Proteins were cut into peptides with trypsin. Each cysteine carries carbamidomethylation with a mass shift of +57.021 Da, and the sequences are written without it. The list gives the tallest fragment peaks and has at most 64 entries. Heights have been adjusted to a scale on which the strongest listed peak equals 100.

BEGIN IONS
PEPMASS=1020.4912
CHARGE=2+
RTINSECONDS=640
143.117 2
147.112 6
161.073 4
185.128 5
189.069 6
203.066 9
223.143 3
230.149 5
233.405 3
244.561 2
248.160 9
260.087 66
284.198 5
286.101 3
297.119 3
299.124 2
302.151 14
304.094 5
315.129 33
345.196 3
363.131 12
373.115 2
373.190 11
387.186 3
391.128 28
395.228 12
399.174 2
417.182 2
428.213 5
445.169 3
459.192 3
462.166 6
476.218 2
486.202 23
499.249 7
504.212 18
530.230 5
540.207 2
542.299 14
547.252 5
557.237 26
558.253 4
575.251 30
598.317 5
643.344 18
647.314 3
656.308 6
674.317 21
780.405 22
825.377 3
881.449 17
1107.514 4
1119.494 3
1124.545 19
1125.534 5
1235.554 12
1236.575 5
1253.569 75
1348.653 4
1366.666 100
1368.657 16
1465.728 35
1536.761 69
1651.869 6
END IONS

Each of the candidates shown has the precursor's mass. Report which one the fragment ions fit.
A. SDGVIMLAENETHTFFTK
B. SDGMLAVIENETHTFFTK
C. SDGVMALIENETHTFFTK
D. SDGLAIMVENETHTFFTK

The answer is B. Matched b and y ions stand at 11 for A, 18 for B, 13 for C and 11 for D.

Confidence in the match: very strong
Peaks accounted for: 147.112 -> y1; 248.160 -> y2; 395.228 -> y3; 542.299 -> y4; 643.344 -> y5; 780.405 -> y6; 881.449 -> y7; 1124.545 -> y9; 1253.569 -> y10; 1366.666 -> y11; 1465.728 -> y12; 1536.761 -> y13; 203.066 -> b2; 260.087 -> b3; 391.128 -> b4; 504.212 -> b5; 575.251 -> b6; 674.317 -> b7; 230.149 -> y2-H2O; 1107.514 -> y9-NH3; 1235.554 -> y10-H2O; 1348.653 -> y11-H2O; 373.115 -> b4-H2O; 486.202 -> b5-H2O; 557.237 -> b6-H2O; 656.308 -> b7-H2O; 363.131 -> a4; 476.218 -> a5; 547.252 -> a6; 161.073 -> int GM-CO; 185.128 -> int LA; 189.069 -> int GM; 284.198 -> int LAV; 302.151 -> int GML; 304.094 -> int DGM; 373.190 -> int GMLA; 417.182 -> int DGML